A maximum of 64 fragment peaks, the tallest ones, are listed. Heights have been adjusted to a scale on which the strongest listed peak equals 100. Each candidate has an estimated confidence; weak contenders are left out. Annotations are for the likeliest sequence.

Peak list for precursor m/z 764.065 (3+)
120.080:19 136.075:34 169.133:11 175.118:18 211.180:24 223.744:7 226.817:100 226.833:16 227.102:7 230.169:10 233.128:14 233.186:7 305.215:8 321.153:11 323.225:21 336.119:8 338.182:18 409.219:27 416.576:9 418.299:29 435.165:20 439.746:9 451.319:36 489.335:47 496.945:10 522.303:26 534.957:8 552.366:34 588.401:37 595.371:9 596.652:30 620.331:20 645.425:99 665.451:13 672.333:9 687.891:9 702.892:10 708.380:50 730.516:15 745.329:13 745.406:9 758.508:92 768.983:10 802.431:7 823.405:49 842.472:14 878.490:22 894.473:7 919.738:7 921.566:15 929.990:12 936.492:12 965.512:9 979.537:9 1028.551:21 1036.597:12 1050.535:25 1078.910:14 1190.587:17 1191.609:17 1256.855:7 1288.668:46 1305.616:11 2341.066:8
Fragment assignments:
y1 175.118
y2 338.182
y3 409.219
y4 522.303
y5 708.380
y6 823.405
y7 936.492
y8 1050.535
b1 418.299
b2 489.335
b3 588.401
b4 645.425
b5 758.508
b6 921.566
b7 1036.597
y2-17 321.153
y10-64 1190.587
y11-64 1305.616
a5 730.516
int YDG 336.119
imm Y 136.075
tag ion 305.215
Plausible peptides:
* [TMTpro]-LAVGLYDGM[Oxidation]NLDWLAYR - firm
Theoretical neutral mass: 2289.1788 Da; Explained intensity: 49%; Bond coverage: 15 of 16; Observed mass: 2289.173 Da; Residues whose order the peaks leave open: G8-M9

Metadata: Digest: trypsin. Acquisition was done on Orbitrap Fusion Lumos.